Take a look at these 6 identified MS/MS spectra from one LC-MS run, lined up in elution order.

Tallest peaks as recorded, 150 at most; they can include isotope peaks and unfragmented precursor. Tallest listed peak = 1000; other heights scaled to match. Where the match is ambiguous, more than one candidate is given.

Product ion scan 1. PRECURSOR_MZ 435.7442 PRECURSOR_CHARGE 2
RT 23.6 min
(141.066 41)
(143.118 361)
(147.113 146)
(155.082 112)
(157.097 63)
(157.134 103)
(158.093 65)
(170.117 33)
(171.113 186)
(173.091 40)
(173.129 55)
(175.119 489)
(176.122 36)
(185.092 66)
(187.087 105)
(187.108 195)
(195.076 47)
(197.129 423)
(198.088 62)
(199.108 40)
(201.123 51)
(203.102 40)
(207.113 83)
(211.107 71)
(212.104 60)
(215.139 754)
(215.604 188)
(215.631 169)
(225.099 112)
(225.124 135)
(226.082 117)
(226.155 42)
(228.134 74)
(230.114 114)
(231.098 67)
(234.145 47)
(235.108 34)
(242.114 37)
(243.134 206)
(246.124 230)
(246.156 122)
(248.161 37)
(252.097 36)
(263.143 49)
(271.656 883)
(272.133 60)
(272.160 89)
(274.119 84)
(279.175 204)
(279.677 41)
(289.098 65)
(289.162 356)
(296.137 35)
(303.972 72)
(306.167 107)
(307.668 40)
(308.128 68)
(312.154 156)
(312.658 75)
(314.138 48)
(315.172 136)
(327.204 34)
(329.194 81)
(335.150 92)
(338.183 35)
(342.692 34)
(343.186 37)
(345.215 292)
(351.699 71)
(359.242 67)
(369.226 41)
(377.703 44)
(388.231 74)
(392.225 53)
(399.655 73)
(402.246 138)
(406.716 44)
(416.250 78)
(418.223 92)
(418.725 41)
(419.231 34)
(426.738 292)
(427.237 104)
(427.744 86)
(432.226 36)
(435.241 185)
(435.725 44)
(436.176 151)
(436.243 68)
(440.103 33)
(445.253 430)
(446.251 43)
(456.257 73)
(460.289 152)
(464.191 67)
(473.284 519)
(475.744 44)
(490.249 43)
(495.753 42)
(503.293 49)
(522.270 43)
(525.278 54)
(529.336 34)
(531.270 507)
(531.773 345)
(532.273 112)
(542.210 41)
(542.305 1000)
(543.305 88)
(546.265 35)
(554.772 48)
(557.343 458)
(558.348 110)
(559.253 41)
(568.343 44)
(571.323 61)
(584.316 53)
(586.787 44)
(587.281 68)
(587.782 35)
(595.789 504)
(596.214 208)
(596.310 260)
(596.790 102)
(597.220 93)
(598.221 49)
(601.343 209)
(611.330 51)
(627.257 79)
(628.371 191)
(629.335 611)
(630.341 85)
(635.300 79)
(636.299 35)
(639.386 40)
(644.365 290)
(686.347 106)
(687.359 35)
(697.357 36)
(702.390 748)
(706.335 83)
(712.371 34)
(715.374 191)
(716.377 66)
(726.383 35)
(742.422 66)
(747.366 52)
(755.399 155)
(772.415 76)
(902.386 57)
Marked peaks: y1-NH3 at 158.093, y1 at 175.119, y1 13C at 176.122, b2-H2O at 225.099, b2-NH3 at 226.082, y2 at 246.156, y5(2+) at 279.175, y5(2+) 13C at 279.677, b3-H2O at 296.137, y3 at 359.242, prec-H2O(2+) at 426.738, prec-H2O(2+) 13C at 427.237, y4 at 460.289, y5 at 557.343, y5 13C at 558.348, y7 at 742.422
Top hit: QNAPTLAR
Confidence: 90%
Share of listed intensity explained: 12%
Source protein: COMM domain-containing protein 7 (COMMD7, Q3MHX1)

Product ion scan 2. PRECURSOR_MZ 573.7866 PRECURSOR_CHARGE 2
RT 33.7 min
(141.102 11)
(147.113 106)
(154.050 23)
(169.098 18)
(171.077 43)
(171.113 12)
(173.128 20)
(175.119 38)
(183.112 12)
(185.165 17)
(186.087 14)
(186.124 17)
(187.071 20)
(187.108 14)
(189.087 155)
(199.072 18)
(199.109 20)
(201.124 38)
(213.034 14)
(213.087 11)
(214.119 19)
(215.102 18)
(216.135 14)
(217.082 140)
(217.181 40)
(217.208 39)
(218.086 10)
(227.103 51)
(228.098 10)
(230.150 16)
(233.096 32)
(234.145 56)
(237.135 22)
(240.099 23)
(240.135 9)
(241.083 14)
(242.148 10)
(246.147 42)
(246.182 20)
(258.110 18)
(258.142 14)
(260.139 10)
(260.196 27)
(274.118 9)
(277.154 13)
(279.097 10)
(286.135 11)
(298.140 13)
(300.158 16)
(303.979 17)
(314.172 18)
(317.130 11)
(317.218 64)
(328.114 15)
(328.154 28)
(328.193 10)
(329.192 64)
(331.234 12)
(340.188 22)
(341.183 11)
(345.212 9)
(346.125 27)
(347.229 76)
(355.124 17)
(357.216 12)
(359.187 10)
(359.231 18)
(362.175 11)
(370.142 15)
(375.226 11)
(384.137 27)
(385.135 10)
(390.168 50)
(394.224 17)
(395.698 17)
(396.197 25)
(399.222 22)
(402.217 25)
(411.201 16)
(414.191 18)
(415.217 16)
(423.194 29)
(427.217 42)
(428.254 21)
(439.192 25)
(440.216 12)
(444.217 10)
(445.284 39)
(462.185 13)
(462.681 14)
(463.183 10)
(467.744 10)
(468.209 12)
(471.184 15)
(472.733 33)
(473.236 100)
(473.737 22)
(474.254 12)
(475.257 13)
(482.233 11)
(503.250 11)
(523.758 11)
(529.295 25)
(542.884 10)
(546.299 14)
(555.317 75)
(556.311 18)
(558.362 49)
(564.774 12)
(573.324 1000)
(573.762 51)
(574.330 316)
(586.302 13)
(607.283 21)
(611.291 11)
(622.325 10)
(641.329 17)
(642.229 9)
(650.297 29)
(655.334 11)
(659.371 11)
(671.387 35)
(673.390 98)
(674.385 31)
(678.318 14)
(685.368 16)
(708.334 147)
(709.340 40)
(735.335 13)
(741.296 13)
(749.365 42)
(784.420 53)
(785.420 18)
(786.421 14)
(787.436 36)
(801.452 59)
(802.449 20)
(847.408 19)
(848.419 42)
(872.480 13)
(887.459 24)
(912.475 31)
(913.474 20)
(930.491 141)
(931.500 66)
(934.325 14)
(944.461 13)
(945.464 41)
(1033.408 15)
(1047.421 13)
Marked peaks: y1 at 147.113, a2 at 189.087, b2-H2O at 199.072, b2 at 217.082, b2 13C at 218.086, y2 at 260.196, y3 at 317.218, b3-H2O at 328.114, y6-H2O(2+) at 328.193, b3 at 346.125, y4-NH3 at 428.254, y5 at 558.362, y6 at 673.390, y7-NH3 at 784.420, y7-NH3 13C at 785.420, y7-NH3 13C2 at 786.421, y7 at 801.452, y7 13C at 802.449, y8-H2O at 912.475, y8-H2O 13C at 913.474, y8 at 930.491, y8 13C at 931.500
Top hit: SEEQDLQGLK
Confidence: 99%
Share of listed intensity explained: 22%
Source protein: Methyl-CpG-binding protein 2 (MECP2, A0AAA9TXS8)

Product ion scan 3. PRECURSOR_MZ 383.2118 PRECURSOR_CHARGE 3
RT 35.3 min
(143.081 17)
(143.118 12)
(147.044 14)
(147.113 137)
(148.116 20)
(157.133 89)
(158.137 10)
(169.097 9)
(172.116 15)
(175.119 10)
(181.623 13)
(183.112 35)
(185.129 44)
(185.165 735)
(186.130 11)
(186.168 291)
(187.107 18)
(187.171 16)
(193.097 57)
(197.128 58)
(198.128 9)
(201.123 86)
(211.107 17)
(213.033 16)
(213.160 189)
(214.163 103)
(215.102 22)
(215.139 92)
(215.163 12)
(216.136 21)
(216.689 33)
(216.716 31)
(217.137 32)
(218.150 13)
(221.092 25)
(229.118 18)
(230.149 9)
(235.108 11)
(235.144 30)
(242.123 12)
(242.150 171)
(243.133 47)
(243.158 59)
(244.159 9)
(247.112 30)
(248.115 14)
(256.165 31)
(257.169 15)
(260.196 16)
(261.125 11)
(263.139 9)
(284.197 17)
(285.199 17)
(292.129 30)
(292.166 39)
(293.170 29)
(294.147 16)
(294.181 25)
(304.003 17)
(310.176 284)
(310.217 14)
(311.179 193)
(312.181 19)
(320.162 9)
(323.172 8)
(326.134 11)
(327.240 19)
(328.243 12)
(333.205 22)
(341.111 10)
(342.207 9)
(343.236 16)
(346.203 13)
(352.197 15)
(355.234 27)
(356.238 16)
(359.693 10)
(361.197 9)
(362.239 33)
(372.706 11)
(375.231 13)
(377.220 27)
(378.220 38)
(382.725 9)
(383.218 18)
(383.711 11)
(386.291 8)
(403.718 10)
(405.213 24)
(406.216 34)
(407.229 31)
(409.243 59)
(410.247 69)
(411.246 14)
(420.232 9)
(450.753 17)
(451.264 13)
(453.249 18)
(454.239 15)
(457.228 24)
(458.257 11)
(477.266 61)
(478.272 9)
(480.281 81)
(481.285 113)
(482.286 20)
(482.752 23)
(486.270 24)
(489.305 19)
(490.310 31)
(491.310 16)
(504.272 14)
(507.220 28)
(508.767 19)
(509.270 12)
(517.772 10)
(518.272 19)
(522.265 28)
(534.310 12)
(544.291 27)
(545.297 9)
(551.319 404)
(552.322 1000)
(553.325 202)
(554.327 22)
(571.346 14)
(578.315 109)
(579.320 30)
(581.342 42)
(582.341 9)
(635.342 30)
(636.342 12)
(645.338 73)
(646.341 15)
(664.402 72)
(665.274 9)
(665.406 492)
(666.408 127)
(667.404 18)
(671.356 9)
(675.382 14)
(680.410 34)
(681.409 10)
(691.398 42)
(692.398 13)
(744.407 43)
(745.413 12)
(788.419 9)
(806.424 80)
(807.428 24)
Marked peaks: y1 at 147.113, y1 13C at 148.116, y3(2+) at 181.623, a2 at 215.139, b2 at 243.133, y6(2+) at 346.203, y3 at 362.239, y7(2+) at 403.718, y8(2+) at 453.249, b4 at 457.228, y4 at 477.266, y4 13C at 478.272, y9-H2O(2+) at 508.767, y9-H2O(2+) 13C at 509.270, y9(2+) at 517.772, y5 at 578.315, y5 13C at 579.320, b6 at 671.356, y6 at 691.398, y6 13C at 692.398, y7-H2O at 788.419, y7 at 806.424, y7 13C at 807.428
Top hit: LEVDITDSKK
Confidence: 90%
Share of listed intensity explained: 11%
Source protein: General vesicular transport factor p115 (USO1, P41541)

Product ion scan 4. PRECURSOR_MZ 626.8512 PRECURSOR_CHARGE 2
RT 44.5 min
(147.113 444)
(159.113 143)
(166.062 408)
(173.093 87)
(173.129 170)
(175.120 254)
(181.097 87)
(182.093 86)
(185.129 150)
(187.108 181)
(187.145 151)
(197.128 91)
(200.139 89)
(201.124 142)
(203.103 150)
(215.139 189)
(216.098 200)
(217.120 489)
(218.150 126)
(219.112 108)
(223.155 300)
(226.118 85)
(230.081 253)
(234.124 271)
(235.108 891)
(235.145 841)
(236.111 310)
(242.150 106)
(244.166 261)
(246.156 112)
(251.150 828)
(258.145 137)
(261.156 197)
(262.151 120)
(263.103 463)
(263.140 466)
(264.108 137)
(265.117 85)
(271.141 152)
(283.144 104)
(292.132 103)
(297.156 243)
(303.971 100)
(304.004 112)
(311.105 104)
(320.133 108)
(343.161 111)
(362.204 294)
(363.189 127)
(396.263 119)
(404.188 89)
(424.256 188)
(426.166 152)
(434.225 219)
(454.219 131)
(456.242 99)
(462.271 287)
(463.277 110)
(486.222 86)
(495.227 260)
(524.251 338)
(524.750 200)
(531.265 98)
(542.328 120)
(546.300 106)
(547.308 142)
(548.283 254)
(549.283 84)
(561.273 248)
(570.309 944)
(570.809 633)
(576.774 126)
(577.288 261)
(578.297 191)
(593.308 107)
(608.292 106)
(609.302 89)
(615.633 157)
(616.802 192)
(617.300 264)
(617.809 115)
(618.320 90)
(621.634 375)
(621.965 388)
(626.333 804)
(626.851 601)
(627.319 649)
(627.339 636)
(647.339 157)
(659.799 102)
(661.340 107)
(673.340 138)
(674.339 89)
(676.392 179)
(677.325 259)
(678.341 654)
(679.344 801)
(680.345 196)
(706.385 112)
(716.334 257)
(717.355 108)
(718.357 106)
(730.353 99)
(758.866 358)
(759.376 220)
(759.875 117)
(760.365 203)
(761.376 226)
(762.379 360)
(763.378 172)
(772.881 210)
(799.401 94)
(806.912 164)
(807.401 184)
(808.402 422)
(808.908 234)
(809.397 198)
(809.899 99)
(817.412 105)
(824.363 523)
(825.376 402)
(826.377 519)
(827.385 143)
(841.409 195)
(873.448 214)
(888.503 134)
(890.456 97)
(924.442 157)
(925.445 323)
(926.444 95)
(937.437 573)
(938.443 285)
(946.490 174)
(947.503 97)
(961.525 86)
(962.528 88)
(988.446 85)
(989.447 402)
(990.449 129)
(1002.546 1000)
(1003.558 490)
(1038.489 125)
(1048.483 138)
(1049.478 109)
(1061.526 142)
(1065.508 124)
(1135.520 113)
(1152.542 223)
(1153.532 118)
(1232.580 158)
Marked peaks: y1 at 147.113, a2 at 223.155, b2 at 251.150, y2-H2O at 258.145, b5(2+) at 297.156, y3 at 363.189, y4 at 434.225, y5 at 547.308, y10(2+) at 570.309, y10(2+) 13C at 570.809, b5 at 593.308, prec(2+) at 626.851, b6 at 706.385, y8 at 888.503, y9 at 1002.546
Top hit: IHNDLLIASEK
Confidence: 99%
Share of listed intensity explained: 17%
Probable second peptide in the scan: DFYM[Oxidation]TDSISR (2+), giving y1 at 175.120, y2 at 262.151, b2 at 263.103, b3 at 426.166, y6 at 678.341, y7 at 825.376, y8 at 988.446

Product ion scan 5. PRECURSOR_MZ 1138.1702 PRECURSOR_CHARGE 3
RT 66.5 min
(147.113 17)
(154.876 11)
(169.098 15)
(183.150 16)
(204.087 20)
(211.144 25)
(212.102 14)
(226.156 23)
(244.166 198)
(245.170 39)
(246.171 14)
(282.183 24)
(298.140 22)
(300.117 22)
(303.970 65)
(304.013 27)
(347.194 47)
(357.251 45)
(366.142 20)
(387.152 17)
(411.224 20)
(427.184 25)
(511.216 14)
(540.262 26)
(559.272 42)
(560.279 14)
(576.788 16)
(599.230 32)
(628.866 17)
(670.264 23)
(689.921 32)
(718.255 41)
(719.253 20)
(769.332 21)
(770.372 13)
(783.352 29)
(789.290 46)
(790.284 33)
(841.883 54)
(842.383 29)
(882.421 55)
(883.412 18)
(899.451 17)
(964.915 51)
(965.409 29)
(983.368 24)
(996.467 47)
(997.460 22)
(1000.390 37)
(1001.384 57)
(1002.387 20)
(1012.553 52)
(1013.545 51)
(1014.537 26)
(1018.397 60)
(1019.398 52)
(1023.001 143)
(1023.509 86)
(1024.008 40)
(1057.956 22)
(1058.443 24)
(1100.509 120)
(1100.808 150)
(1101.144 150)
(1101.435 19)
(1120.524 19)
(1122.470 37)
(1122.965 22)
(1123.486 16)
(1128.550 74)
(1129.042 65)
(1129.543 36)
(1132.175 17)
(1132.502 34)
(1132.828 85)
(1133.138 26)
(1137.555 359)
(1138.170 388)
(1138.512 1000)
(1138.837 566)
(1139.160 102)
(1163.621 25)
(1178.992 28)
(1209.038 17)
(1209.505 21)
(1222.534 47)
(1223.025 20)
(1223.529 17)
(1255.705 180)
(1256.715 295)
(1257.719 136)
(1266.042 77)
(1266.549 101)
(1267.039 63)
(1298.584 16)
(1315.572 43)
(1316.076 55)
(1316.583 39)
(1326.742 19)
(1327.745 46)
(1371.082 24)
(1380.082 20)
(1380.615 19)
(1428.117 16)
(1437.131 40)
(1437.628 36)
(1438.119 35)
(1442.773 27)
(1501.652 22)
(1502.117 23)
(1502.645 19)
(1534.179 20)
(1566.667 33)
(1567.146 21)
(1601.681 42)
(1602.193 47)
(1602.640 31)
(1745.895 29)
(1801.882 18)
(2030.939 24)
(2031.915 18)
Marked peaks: y1 at 147.113, a2 at 183.150, b2 at 211.144, b3 at 282.183, internal-PAE at 298.140, y3 at 347.194, b4 at 411.224, internal-PAEE at 427.184, b5 at 540.262, y5 at 559.272, y5 13C at 560.279, y10(2+) at 576.788, internal-PAEENE at 670.264, b7 at 783.352, y14(2+) at 841.883, y14(2+) 13C at 842.383, b8 at 882.421, y16(2+) at 964.915, y16(2+) 13C at 965.409, y9 at 996.467, y18(2+) at 1057.956, y19(2+) at 1122.470, y19(2+) 13C at 1122.965, prec-H2O(3+) at 1132.175, prec-H2O(3+) 13C at 1132.502, prec-H2O(3+) 13C2 at 1132.828, prec(3+) at 1138.170, prec(3+) 13C at 1138.512, prec(3+) 13C2 at 1138.837, b21(2+) at 1209.038, y21(2+) at 1222.534, y22(2+) at 1266.042, y22(2+) 13C at 1266.549, y23(2+) at 1315.572, y23(2+) 13C at 1316.076, y23(2+) 13C2 at 1316.583, y24-H2O(2+) at 1371.082, y24(2+) at 1380.082, y25-H2O(2+) at 1428.117, y25(2+) at 1437.131, y25(2+) 13C at 1437.628, y25(2+) 13C2 at 1438.119, y26(2+) at 1501.652, y28(2+) at 1601.681, y28(2+) 13C at 1602.193
Top hit: IPAEENEVSSLEADMDC[Carbamidomethyl]QNQRPPENPDAEK
Confidence: 99%
Share of listed intensity explained: 47%
Source protein: Heat shock protein 105 kDa (HSPH1, Q0IIM3)

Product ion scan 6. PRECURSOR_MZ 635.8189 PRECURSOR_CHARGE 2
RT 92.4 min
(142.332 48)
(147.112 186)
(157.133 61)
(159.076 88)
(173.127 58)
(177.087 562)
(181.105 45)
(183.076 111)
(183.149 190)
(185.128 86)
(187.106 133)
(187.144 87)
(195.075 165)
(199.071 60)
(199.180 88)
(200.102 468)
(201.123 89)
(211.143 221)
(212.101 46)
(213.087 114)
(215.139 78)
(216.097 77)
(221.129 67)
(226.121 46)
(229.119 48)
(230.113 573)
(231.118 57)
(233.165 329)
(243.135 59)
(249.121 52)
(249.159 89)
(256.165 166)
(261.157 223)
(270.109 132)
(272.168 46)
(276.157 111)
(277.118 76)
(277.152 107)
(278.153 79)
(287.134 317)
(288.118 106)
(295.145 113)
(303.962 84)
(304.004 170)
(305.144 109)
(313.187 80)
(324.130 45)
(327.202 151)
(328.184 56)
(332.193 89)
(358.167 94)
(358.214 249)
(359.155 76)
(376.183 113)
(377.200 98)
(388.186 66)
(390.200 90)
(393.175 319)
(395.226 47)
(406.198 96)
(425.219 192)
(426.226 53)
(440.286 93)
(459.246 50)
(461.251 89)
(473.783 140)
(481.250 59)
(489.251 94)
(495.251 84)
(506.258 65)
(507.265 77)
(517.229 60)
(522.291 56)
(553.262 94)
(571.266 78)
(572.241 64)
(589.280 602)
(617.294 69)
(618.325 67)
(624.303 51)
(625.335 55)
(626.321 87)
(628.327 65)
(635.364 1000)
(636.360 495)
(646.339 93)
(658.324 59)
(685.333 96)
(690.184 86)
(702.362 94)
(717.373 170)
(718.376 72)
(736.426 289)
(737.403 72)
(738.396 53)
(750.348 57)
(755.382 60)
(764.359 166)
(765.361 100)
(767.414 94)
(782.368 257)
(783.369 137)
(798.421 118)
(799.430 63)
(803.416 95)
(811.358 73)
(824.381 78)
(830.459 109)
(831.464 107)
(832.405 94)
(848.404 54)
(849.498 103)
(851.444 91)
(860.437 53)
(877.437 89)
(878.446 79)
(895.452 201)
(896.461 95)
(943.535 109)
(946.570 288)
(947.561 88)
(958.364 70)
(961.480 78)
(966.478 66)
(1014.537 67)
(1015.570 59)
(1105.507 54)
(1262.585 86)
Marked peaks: y2-H2O at 159.076, y2 at 177.087, b2-H2O at 212.101, b2-NH3 at 213.087, b2 at 230.113, b2 13C at 231.118, y3-H2O at 287.134, y3-NH3 at 288.118, y3 at 305.144, internal-LAQ at 313.187, internal-FLA at 332.193, y4-H2O at 358.167, y4-NH3 at 359.155, y4 at 376.183, internal-YLE-H2O at 388.186, internal-LEF at 390.200, b3 at 393.175, internal-YLE at 406.198, b4 at 506.258, internal-YLEF at 553.262, b5-H2O at 617.294, y6-H2O at 618.325, b6-H2O at 764.359, b6-H2O 13C at 765.361, b6 at 782.368, b6 13C at 783.369, b7-H2O at 877.437, b7-H2O 13C at 878.446, b7 at 895.452, b7 13C at 896.461
Top hit: TQYLEFLAQSA
Confidence: 99%
Share of listed intensity explained: 27%
Source protein: Acireductone dioxygenase (ADI1, Q3ZBL1)
Probable second peptide in the scan: LFTFHADIC[Carbamidomethyl]TLPDTEK (3+), giving y1 at 147.112, b2 at 261.157, y3 at 377.200, y5 at 589.280, y6 at 702.362, b6 at 717.373, y7 at 803.416, b9 at 1105.507, y11 at 1262.585

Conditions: Taxon: Bos taurus. Testis tissue homogenized, digested with PreOmics iST kit; label-free DDA on Q Exactive HF-X with M-Class UPLC, C18 column, 85 min gradient. The proteins were cleaved with trypsin. The method of fragmentation was HCD.